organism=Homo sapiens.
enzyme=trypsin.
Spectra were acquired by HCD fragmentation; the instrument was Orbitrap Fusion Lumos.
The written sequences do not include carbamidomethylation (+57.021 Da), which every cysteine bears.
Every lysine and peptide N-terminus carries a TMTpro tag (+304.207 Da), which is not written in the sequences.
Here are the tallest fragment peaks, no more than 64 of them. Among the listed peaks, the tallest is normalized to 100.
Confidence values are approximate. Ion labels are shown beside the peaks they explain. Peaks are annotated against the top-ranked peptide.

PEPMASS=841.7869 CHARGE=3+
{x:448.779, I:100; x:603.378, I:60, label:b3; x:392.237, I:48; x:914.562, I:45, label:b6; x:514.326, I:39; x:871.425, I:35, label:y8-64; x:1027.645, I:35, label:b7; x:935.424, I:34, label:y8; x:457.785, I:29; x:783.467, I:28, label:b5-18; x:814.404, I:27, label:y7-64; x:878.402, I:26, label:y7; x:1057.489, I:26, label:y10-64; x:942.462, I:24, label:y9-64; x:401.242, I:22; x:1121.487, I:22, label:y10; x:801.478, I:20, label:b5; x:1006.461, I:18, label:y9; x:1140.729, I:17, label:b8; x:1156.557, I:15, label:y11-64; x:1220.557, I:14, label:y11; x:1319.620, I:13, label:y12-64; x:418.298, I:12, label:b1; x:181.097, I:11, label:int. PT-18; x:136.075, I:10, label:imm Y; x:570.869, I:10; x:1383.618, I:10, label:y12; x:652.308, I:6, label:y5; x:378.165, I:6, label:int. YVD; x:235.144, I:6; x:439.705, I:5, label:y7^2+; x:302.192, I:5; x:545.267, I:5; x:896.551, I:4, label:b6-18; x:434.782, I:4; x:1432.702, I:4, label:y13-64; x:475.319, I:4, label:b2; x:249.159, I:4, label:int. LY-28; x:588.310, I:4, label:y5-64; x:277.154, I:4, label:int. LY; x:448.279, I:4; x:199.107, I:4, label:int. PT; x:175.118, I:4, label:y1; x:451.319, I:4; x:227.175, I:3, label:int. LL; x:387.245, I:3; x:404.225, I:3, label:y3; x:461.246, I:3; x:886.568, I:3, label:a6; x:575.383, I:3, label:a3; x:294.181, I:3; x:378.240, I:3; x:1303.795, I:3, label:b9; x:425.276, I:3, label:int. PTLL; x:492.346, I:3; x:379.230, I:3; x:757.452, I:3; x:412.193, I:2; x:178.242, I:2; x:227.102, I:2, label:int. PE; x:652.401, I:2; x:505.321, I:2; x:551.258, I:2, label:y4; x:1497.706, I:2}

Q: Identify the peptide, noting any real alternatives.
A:
1. IGQPTLLLYVDAGPETM[Oxidation]TQR: confident, 99%

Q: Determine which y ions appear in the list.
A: y1, y3, y4, y5, y7, y8, y9, y10, y11 and y12.

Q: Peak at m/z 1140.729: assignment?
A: At m/z 1140.729 the ion is b8, which denotes the first 8 residues (IGQPTLLL), charge 1+.